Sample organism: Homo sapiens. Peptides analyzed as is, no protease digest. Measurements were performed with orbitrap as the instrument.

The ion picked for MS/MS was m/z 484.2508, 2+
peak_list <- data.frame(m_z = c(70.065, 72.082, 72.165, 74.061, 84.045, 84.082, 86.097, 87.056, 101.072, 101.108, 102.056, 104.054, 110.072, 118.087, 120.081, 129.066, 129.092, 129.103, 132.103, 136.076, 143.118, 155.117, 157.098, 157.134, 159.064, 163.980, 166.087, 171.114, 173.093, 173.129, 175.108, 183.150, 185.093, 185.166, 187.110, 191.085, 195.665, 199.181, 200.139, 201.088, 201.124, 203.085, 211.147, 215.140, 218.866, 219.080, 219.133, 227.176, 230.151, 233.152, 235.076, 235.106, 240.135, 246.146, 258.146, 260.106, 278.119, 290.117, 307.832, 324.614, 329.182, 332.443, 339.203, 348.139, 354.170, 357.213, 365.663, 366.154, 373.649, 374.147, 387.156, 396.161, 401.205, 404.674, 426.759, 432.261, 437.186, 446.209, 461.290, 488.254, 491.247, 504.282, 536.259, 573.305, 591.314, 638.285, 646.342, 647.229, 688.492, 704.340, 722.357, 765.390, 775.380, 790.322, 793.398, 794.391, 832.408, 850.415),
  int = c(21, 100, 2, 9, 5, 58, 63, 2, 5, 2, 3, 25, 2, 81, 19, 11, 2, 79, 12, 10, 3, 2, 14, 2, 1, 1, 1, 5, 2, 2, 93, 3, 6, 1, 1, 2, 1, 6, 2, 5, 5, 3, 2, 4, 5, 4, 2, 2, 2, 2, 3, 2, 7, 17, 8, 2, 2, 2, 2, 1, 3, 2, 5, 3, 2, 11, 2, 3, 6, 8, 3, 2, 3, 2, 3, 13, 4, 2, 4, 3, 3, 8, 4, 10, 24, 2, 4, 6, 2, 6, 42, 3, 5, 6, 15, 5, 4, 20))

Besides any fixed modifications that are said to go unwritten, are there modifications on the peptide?
No, none.

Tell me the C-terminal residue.
V (valine).

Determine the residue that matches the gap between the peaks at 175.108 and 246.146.
Subtraction gives 71.038, which matches the residue mass of alanine (A) (71.037).

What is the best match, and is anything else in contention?
- KEVFSMAGV: near certain, 99%

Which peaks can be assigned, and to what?
imm. V: 72.082
imm. E-H2O: 84.045
imm. K-NH3: 84.082
int. AG-CO: 101.072
a1+: 101.108
imm. E: 102.056
imm. M: 104.054
y1+: 118.087
imm. F: 120.081
int. AG: 129.066
y2-H2O+: 157.098
y2+: 175.108
int. SM-CO: 191.085
int. MA: 203.085
int. SM: 219.080
a2+: 230.151
int. FS: 235.106
b2-H2O+: 240.135
y3+: 246.146
b2+: 258.146
int. MAG: 260.106
int. SMA: 290.117
b3-H2O+: 339.203
b3+: 357.213
int. FSMA: 437.186
y5-H2O+: 446.209
b4+: 504.282
b5-H2O+: 573.305
b5+: 591.314
b6-H2O+: 704.340
b6+: 722.357
b7-H2O+: 775.380
b7+: 793.398
b8-H2O+: 832.408
b8+: 850.415

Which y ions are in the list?
y1, y2 and y3.